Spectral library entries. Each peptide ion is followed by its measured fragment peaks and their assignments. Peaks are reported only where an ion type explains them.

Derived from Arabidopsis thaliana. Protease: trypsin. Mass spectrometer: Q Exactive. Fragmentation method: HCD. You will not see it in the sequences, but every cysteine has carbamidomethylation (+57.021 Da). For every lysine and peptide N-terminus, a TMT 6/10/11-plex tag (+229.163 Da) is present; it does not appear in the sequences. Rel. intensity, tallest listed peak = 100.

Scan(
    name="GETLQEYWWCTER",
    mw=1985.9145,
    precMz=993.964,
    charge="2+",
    mz=np.array([887.465, 1050.529, 175.118, 416.233, 985.456, 758.423, 517.283, 159.091, 230.170, 1236.603, 630.362, 1100.456, 751.318, 984.967, 937.393, 1470.642, 1230.515, 1357.562, 388.235, 859.472, 1572.699, 1229.507, 1571.691, 1208.615, 548.212, 287.190, 565.237, 602.370, 1022.531, 489.284, 1422.686, 136.074, 405.209, 304.159, 158.091, 1340.520, 734.298, 259.195, 347.118]),
    intensity=np.array([100.0, 88.4, 77.4, 63.3, 62.0, 61.8, 54.6, 54.4, 52.2, 48.7, 44.9, 42.8, 33.1, 30.0, 29.4, 28.5, 27.0, 26.4, 25.8, 23.4, 22.7, 21.9, 21.4, 20.6, 19.6, 19.1, 18.8, 18.2, 17.4, 16.7, 14.2, 12.4, 11.7, 11.5, 11.1, 10.7, 10.6, 10.4, 8.0]),
    assignment=["b6", "b7", "y1", "b2", "prec-NH3(2+)", "b5", "b3", "immonium W", "intact tag", "b8", "b4", "y7", "y5", "prec-H2O(2+)", "y6", "y10", "y8 13C", "y9", "a2", "a6", "y11 13C", "y8", "y11", "a8", "y4-NH3", "b1", "y4", "a4", "a7", "a3", "b9", "immonium Y", "y3", "y2", "y1-NH3", "y9-NH3", "y5-NH3", "a1", "int(WC)"]
)
Probability: 99%

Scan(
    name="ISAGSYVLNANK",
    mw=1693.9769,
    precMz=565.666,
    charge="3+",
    mz=np.array([808.440, 645.377, 675.398, 136.076, 907.509, 490.318, 561.355, 230.170, 627.366, 376.275, 771.450, 780.445, 788.482, 658.372, 790.429, 558.345, 617.382, 343.254, 879.515, 228.134, 473.288, 1020.595, 501.325, 430.286, 158.092, 185.165, 186.087, 315.259, 213.160, 870.522, 544.328]),
    intensity=np.array([100.0, 72.0, 53.2, 49.8, 48.5, 46.2, 37.6, 29.5, 28.8, 25.4, 22.4, 22.1, 21.5, 17.5, 15.7, 12.3, 8.2, 7.3, 6.6, 6.4, 5.8, 4.8, 4.8, 4.6, 4.1, 3.8, 3.6, 2.6, 2.3, 2.0, 1.8]),
    assignment=["b6", "b5", "y4", "immonium Y", "b7", "y2", "y3", "intact tag", "b5-H2O", "y1", "y5-NH3", "a6", "y5", "y4-NH3", "b6-H2O", "b4", "a5", "b1", "a7", "int(LN)", "y2-NH3", "b8", "b3", "b2", "int(NA-CO)", "int(VL-CO)", "int(NA)", "a1", "int(VL)", "y6-NH3", "y3-NH3"]
)
Probability: 99%